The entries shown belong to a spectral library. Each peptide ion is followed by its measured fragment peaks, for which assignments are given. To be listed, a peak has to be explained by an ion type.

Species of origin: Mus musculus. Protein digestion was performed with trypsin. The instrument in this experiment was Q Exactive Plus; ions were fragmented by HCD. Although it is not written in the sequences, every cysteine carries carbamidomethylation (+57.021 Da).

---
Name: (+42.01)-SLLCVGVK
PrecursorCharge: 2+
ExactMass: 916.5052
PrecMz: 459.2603
mz: [86.097,72.081,562.300,675.383,147.112,225.123,129.102,84.081,199.180,130.086,303.203,102.055,402.270,243.133,317.127,215.138,274.122,227.175,416.195,246.180,133.043,430.213,232.112,130.050,260.106,356.219]
I: [100,17,17,13,11,10,9,8,7,6,6,5,5,5,4,3,2,2,2,2,2,2,2,2,2,2]
ann: ["imm L/I","imm V","y5","y6","y1","b2-H2O","y1-H2O","imm K-NH3","internal-LL-CO","y1-NH3","y3","a1","y4","b2","internal-CVG","a2","internal-LC","internal-LL","internal-CVGV","y2","imm C(cam)","internal-LCVG","internal-CV-CO","b1","internal-CV","b3"]
Estimated probability: 99%

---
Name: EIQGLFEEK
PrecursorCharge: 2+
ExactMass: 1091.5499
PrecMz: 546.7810
mz: [86.097,215.138,101.071,120.081,722.370,84.045,552.266,833.403,410.203,353.181,276.155,102.055,129.102,258.144,147.113,387.190,130.086,416.712,84.081,225.122,277.118,405.196,243.134,665.342,242.149,249.123,832.416]
I: [100,84,55,54,51,39,34,31,24,24,23,21,21,20,19,19,18,16,15,14,13,13,10,10,9,7,7]
ann: ["imm L/I","a2","imm Q","imm F","y6","imm E-H2O","y4","y7-NH3","b4-H2O","b3-H2O","y2","a1","y1-H2O","y2-H2O","y1","y3-H2O","y1-NH3","y7-H2O++","imm K-NH3","b2-H2O","internal-FE","y3","b2","y5","internal-IQ","internal-FE-CO","y7-H2O"]
Estimated probability: 99%

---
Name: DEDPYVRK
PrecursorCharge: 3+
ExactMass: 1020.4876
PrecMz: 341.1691
mz: [331.702,565.345,72.081,136.075,88.040,84.045,147.112,84.081,217.081,402.282,129.102,130.086,102.055,245.076,662.395,201.644,112.087,283.176]
I: [100,56,55,52,46,45,45,44,39,35,34,25,24,15,12,11,8,8]
ann: ["y5++","y4","imm V","imm Y","a1","imm E-H2O","y1","imm K-NH3","a2","y3","y1-H2O","y1-NH3","imm E","b2","y5","y3++","imm R-NH3","y4++"]
Estimated probability: 99%

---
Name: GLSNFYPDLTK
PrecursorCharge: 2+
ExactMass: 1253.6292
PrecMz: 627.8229
mz: [143.118,120.081,573.324,136.076,736.386,129.102,171.113,147.113,883.455,130.086,248.161,326.171,258.144,87.056,361.244,1084.530,240.134]
I: [100,90,81,71,39,38,34,34,24,21,16,13,13,12,11,10,9]
ann: ["a2","imm F","y5","imm Y","y6","y1-H2O","b2","y1","y7","y1-NH3","y2","internal-PDL","b3","imm N","y3","y9","b3-H2O"]
Estimated probability: 99%